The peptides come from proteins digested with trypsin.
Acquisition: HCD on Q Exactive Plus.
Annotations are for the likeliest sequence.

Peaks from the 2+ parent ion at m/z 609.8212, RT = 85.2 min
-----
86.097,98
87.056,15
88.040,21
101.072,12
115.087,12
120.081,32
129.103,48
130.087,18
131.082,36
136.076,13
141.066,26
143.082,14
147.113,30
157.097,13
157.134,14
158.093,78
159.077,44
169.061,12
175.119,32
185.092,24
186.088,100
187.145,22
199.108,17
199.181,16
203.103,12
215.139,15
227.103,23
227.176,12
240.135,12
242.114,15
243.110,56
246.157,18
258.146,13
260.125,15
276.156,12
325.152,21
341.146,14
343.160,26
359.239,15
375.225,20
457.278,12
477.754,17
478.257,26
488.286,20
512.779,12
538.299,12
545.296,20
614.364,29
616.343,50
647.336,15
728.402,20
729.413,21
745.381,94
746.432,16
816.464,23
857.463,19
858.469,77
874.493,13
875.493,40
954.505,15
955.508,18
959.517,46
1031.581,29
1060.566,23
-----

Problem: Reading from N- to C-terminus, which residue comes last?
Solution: R, that is, arginine.

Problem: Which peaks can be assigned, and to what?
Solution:
L/I immonium	86.097
Q immonium	101.072
a2	131.082
b2-H2O	141.066
y1-NH3	158.093
b2	159.077
y1	175.119
TT-H2O internal	185.092
TL-CO internal	187.145
TT internal	203.103
TL internal	215.139
b3-H2O	242.114
y2	246.157
b3	260.125
b4-H2O	343.160
y3	359.239
y4	488.286
y5	616.343
y6	745.381
y7	858.469
y8	959.517
y9	1060.566

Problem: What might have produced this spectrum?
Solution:
1) SATTLEQEIAR: 99%

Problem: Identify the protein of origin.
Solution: DnaJ homolog subfamily C member 17 (Dnajc17, Q91WT4), residues 120 to 130.

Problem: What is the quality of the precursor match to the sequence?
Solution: Theory gives m/z 609.8199; the error is then +2.2 ppm.

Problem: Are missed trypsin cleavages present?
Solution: Zero.